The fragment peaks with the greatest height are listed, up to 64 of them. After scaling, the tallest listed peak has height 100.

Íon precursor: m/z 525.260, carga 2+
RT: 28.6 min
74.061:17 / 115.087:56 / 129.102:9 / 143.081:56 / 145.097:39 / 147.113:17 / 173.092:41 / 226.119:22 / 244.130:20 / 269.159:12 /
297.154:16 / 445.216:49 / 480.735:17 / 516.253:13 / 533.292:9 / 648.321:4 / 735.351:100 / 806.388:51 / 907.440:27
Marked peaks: 147.113 [y1]; 533.292 [y5]; 648.321 [y6]; 735.351 [y7]; 806.388 [y8]; 907.440 [y9]; 143.081 [b2]; 244.130 [b3]; 129.102 [y1-H2O]; 445.216 [y9-H2O^2]; 480.735 [y10-H2O^2]; 226.119 [b3-H2O]; 297.154 [b4-H2O]; 115.087 [a2]; 516.253 [parent-H2O^2]; 145.097 [internal AT-CO]; 173.092 [internal AT]; 74.061 [Imm-T]
Candidates, best first: {"AATASDSEAVK": "99%"}
Modified residues: none
Explained intensity: 98%
Cleavages seen: 6 of 10
Species: Pseudomonas putida

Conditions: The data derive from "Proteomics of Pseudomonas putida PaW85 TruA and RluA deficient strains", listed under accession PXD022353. The sample was taken from Pseudomonas putida KT2440. Recorded for this sample: strain: PaW85 (KT2440 isogenic); material: whole cells; genotype: rluA deletion; medium: M9 glucose + casamino acids; time: mid-log phase. The protease here was trypsin. The mass spectrometer was LTQ Orbitrap XL.